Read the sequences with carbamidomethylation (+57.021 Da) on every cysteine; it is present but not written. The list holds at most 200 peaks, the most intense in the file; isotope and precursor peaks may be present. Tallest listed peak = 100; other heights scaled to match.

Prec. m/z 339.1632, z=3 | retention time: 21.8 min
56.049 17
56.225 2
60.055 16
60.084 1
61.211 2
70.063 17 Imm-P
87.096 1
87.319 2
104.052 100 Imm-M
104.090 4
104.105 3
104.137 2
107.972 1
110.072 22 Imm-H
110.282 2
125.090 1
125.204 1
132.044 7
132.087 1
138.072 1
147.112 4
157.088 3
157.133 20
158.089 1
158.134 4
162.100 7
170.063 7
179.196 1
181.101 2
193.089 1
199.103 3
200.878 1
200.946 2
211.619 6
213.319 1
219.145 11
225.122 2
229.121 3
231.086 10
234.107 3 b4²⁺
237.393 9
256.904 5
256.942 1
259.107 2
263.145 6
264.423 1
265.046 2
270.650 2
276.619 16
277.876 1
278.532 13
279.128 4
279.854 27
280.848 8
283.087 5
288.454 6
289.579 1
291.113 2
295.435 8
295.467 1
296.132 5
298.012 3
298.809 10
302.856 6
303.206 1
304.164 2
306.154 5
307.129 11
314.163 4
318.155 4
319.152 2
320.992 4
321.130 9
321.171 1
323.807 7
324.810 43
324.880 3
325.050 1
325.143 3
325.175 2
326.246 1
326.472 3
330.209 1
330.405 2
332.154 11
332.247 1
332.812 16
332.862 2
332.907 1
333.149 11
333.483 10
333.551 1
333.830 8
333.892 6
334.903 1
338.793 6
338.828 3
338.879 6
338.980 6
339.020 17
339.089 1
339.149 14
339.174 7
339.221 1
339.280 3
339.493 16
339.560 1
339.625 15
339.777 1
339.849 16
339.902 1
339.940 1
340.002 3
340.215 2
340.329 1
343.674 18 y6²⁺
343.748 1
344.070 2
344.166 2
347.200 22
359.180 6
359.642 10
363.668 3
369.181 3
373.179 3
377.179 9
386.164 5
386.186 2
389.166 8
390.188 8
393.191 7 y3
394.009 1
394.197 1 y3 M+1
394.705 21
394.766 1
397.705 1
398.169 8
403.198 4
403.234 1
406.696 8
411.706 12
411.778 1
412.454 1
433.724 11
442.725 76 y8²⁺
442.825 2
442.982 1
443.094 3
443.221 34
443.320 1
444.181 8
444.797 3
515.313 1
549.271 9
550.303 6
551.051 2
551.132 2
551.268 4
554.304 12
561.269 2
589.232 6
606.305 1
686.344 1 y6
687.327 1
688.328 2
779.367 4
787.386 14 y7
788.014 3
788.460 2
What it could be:
1. MPTHGVSMR (90%)
Molecular formula: C41H70N14O12S2 | Calculated mass: 1014.4739 Da | Error: -6.0 ppm | Order not shown by the fragments: G5-V6, S7-R9

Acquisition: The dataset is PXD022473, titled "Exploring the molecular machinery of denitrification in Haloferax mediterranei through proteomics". Source species: Haloferax mediterranei ATCC 33500. The sample: strain: R-4 (ATCC 33500); material: membrane fraction (detergent micelles); genotype: wild type; treatment: anaerobic with 50 mM nitrate (denitrifying); time: 6 days anaerobic incubation; medium: 20% salt water with 0.5% yeast extract; extract: Triton X-100 solubilised membrane proteins; method: reversed-phase peptide LC, positive ESI QTOF, Auto MS/MS. For digestion, trypsin was used. Tandem mass spectra were obtained by CID.